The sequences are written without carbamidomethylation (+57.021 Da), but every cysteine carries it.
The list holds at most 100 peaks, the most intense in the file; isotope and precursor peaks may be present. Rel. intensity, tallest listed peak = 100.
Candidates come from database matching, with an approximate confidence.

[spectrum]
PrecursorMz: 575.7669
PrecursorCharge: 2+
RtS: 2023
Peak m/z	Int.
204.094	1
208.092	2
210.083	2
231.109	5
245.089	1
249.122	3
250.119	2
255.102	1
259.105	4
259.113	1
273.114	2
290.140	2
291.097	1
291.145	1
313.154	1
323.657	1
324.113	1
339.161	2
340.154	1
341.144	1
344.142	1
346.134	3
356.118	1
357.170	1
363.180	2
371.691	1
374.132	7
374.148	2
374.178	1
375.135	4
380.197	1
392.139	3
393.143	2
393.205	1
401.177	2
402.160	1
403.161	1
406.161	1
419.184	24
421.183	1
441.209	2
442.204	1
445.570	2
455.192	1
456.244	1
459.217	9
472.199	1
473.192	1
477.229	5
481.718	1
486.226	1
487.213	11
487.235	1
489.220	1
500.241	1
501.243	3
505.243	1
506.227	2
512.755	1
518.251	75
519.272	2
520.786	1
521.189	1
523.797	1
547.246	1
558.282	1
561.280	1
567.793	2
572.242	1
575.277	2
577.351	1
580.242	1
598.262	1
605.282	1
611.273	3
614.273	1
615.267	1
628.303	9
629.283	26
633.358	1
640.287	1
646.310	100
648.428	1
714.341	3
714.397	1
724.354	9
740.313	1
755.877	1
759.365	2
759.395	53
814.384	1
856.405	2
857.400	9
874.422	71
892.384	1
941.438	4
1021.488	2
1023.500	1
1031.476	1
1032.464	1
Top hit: EFDLQVEDR [0.99]
Elemental formula: C49H75N13O19 | Theoretical neutral mass: 1149.5302 Da | Precursor error: -9.5 ppm | Backbone bonds with an ion: 7 of 8 | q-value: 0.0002 | Source protein: Laminin subunit gamma-2 (Lamc2, Q61092) | Residues: 956-964 | Protein's organism: Mus musculus | Order not fixed by the main ion series: D8-R9
Ion assignments: 249.122 -> a2 | 259.105 -> b2-H2O | 273.114 -> y2-NH3 | 290.140 -> y2 | 323.657 -> y5 2+ | 344.142 -> VED internal | 357.170 -> DLQ internal | 371.691 -> y6-NH3 2+ | 374.132 -> b3-H2O | 375.135 -> b3-H2O isotope | 380.197 -> y6 2+ | 392.139 -> b3 | 401.177 -> y3-H2O | 402.160 -> y3-NH3 | 419.184 -> y3 | 472.199 -> QVED internal | 487.213 -> b4-H2O | 500.241 -> y4-H2O | 518.251 -> y4 | 615.267 -> b5-H2O | 628.303 -> y5-H2O | 629.283 -> y5-NH3 | 646.310 -> y5 | 714.341 -> b6-H2O | 759.395 -> y6 | 856.405 -> y7-H2O | 857.400 -> y7-NH3 | 874.422 -> y7 | 1021.488 -> y8

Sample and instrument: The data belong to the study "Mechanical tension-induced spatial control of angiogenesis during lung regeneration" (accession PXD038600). The sample was obtained from Mus musculus. The study asks how altered mechanical forces after unilateral pneumonectomy spatially control blood vessel formation during mouse lung regrowth. Extracellular matrix was isolated from proximal and peripheral lung regions of sham-operated and pneumonectomy-treated mice (three each) and profiled by proteomics. Conditions of this sample: strain: C57BL/6; material: lung; extract: extracellular matrix. The digesting enzyme was trypsin. The mass spectrometer used for acquisition was Q Exactive HF.